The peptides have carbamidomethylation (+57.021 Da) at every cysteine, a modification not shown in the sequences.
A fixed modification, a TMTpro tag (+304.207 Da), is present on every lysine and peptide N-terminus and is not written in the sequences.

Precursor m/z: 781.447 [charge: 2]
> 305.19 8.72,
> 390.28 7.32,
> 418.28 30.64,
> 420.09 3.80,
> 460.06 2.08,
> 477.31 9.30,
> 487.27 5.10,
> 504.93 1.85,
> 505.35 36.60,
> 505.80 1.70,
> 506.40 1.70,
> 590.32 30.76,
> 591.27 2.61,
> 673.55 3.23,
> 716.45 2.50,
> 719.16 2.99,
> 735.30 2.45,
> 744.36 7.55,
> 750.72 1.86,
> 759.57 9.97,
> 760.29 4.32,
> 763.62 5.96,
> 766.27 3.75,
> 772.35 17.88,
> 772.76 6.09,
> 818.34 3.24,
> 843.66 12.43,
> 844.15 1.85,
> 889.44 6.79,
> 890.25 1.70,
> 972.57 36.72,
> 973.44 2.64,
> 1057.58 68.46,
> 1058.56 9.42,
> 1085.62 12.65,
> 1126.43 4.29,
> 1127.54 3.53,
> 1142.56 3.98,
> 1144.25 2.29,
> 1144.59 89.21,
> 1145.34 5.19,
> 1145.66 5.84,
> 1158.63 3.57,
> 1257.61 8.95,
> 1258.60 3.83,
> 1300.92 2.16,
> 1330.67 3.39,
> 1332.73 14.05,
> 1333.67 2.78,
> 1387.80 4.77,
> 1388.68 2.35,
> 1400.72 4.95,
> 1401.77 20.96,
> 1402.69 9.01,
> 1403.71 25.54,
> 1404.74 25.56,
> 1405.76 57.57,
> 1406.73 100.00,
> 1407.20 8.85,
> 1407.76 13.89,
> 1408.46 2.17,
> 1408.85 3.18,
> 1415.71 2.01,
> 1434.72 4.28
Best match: LSPAAVEIGGTSR, secure, 99%
Formula: C61[13C]7H117N17[15N]2O22 | Calculated monoisotopic mass: 1560.8796 Da | Bonds covered: 9 of 12 | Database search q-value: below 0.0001 | Protein match: GH18 domain-containing protein (KY5_6635, A0A291QJM9) | Taxon: Streptomyces formicae | Residues whose order the peaks leave open: P3-A4, G10-S12
Fragment assignments:
y4	420.09
y6	590.32
y8	818.34
y9	889.44
y11	1057.58
y12	1144.59
b1	418.28
b2	505.35
b4	673.55
b5	744.36
b6	843.66
b7	972.57
b8	1085.62
b9	1142.56
b12	1387.80
b2-H2O	487.27
a1	390.28
a5	716.45
a2 or y5	477.31
precursor-H2O^2+	772.35
y6 M+1	591.27
y9 M+1	890.25
b7 M+1	973.44
y11 M+1	1058.56
b12 M+1	1388.68

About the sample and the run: The sample material stems from Streptomyces formicae. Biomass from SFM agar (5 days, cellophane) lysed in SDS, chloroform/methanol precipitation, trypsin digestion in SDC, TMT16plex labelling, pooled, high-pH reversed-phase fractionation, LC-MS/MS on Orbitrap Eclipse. Digestion protease: trypsin. Peptides were fragmented with CID and the spectra were recorded on Orbitrap Eclipse. Fragment tolerance: 0.5 m/z.